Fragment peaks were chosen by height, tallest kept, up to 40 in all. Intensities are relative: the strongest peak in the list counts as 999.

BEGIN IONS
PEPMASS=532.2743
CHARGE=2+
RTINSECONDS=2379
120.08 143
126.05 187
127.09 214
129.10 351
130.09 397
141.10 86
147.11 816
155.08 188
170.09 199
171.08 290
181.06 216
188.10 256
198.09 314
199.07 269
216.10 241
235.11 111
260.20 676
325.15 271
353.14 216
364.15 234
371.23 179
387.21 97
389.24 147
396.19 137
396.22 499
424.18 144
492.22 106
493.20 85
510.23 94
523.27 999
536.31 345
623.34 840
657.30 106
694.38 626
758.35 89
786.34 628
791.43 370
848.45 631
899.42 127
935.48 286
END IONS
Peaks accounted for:
523.27,parent-H2O²⁺
623.34,y5
147.11,y1
260.20,y2
848.45,y8
786.34,b8-H2O
694.38,y6
396.22,y7²⁺
130.09,y1-NH3
791.43,y7
129.10,y1-H2O
536.31,y4
198.09,b2-H2O
935.48,y9
199.07,b2-NH3
188.10,a2
216.10,b2
364.15,internal-SFE
353.14,b4-NH3
127.09,internal-GP-CO
155.08,internal-GP
371.23,y3-H2O
389.24,y3
424.18,b5-NH3
120.08,imm(F)
899.42,b9-H2O
235.11,internal-SF
657.30,b7-H2O
387.21,y7-H2O²⁺
510.23,b6-H2O
Top hit: QSGPASFEIK
Conf.: 0.99
Alternative assignments: -
Modifications: none | Formula: C47H74N12O16 | Theoretical neutral mass: 1062.5346 Da | Error: -0.5 ppm | Explained intensity: 86% | Cleavages seen: 9 of 9

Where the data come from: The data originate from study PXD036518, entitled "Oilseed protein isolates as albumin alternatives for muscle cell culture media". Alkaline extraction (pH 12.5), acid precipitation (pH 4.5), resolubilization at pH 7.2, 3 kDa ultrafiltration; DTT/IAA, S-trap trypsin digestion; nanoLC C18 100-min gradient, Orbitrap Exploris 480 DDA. Recorded for this sample: organism: Brassica napus; material: rapeseed protein isolate; extract: alkaline extraction, acid precipitation, soluble at pH 7.2, ultrafiltration 3 kDa. Proteins were cut into peptides with trypsin. Precursors were fragmented using HCD; instrument: Orbitrap Exploris 480.